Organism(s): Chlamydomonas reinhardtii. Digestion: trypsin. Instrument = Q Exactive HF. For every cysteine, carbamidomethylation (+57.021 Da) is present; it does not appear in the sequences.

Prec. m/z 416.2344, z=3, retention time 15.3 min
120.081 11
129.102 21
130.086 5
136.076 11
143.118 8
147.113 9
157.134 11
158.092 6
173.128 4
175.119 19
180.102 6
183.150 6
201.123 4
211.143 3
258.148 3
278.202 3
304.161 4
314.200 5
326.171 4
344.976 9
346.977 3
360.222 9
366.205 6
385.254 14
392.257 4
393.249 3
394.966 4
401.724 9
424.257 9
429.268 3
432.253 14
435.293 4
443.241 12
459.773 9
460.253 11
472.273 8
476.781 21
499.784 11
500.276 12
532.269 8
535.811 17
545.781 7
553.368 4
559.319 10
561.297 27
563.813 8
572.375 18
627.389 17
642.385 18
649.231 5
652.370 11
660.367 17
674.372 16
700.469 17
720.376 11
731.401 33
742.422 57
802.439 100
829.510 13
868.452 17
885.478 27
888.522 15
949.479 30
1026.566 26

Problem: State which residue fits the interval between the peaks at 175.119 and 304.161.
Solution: The step is 129.042; glutamate (E) has residue mass 129.043 and matches it.

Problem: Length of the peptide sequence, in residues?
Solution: It has 11 residues.

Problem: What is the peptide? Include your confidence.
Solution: ALIM[Oxidation]AGLEKER
Conf.: 99%

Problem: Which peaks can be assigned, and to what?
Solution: 175.119 [y1]; 304.161 [y2]; 432.253 [y3]; 561.297 [y4]; 674.372 [y5]; 731.401 [y6]; 366.205 [y6²⁺]; 802.439 [y7]; 401.724 [y7²⁺]; 949.479 [y8]; 472.273 [b9²⁺]; 158.092 [y1-NH3]; 885.478 [y8-CH4SO]; 157.134 [a2]

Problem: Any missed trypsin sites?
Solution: Yes; the enzyme missed 1, after K9.

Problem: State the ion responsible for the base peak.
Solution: For m/z 802.439, the assignment is y7: the last 7 residues (AGLEKER), charge 1+.

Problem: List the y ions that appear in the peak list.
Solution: y1, y2, y3, y4, y5, y6, y7 and y8.